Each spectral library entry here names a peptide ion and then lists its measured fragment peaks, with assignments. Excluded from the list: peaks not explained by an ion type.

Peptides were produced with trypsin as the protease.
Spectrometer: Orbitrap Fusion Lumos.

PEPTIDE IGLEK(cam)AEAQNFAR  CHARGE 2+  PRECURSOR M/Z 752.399
143.117;4 a2
171.112;8 b2
175.118;10 y1
225.123;2 internal-LE-H2O
243.133;2 internal-LE
246.155;4 y2
284.197;5 b3
300.155;3 internal-GLE
315.166;3 internal-EK(cam)
386.202;3 internal-EK(cam)A
393.222;4 y3
413.239;2 b4
418.203;5 y7++
490.241;3 y4-NH3
507.267;7 y4
618.299;2 y5-NH3
635.325;11 y5
669.390;3 b6
706.363;38 y6
817.401;3 y7-H2O
818.384;3 y7-NH3
835.408;49 y7
888.426;2 y8-H2O
889.417;5 y8-NH3
906.439;100 y8
1074.529;2 y9-NH3
1091.558;56 y9
1202.589;13 y10-H2O
1220.601;28 y10
1333.677;8 y11
1390.705;18 y12
Est. probability: 90%